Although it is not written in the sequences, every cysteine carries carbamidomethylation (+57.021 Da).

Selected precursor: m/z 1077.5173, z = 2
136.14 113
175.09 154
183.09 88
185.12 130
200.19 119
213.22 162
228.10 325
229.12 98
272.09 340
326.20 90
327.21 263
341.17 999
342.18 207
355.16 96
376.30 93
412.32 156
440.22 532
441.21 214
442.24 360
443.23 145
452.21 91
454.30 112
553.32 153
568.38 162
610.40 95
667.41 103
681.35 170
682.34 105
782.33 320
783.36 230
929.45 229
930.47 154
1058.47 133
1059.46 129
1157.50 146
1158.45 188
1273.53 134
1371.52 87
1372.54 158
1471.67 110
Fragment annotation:
175.09	y1 +R
782.33	y6
228.10	b3 +AGV
610.40	b7
1372.54	b14
200.19	a3
440.22	y3 or b5
553.32	y4 or b6
667.41	y5 or b8
136.14	Y immonium
Best hit: AGVPDIGGLENYDADNIQHR
Est. probability: 65%
Other contenders: anything else (confidence 35%)

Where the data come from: Source species: Salmonella phage SPN3US. Recorded for this sample: material: cells; medium: M9CA medium with glucose. The sample was digested using trypsin. Spectra from Orbitrap Fusion Lumos. MS2 resolution: low (0.5 m/z tolerance).